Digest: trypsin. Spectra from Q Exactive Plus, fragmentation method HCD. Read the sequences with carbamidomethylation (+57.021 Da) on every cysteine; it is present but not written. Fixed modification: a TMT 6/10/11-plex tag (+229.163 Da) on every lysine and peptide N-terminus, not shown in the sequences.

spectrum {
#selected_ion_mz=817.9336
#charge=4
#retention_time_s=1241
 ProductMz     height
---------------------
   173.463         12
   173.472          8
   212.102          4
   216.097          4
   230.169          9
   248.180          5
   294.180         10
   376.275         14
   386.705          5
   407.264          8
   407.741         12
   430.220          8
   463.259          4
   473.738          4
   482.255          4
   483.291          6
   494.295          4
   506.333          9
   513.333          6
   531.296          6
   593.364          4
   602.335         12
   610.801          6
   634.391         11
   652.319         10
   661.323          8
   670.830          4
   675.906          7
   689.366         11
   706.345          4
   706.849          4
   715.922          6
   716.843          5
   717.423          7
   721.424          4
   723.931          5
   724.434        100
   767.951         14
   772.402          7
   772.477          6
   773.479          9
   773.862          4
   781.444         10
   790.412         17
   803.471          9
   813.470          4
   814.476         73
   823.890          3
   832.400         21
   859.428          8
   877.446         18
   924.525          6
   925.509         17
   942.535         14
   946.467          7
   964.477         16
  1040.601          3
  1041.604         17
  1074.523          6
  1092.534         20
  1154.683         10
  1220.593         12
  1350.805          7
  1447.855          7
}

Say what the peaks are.
  376.275 y1 +K
  513.333 y2 +H
  717.423 y4 +GF
  814.476 y5 +P
  407.741 y5(2+)
  942.535 y6 +Q
  1041.604 y7 +V
  1154.683 y8 +L
  1350.805 y10 +PV
  675.906 y10(2+)
  1447.855 y11 +P
  724.434 y11(2+)
  483.291 y11(3+)
  767.951 y12(2+) +S
  803.471 y13(2+) +A
  531.296 b3 +ATE
  602.335 b4 +A
  689.366 b5 +S
  790.412 b6 +T
  877.446 b7 +S
  964.477 b8 +S
  1092.534 b9 +Q
  1220.593 b10 +Q
  925.509 y6-NH3
  463.259 y6-NH3(2+)
  715.922 y11-NH3(2+)
  772.402 b6-H2O
  859.428 b7-H2O
  946.467 b8-H2O
  1074.523 b9-H2O
  216.097 int(SQ)
  294.180 int(PPV)
  407.264 int(PPVL)
  506.333 int(PPVLV)
  634.391 int(PPVLVQ)
  230.169 whole tag

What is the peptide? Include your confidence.
ATEASTSSQQTENVASPPVLVQPGFHK
Assignment confidence: almost certain, 99%

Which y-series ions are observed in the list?
y1, y2, y4, y5, y6, y7, y8, y10, y11, y12 and y13.

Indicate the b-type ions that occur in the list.
b3, b4, b5, b6, b7, b8, b9 and b10.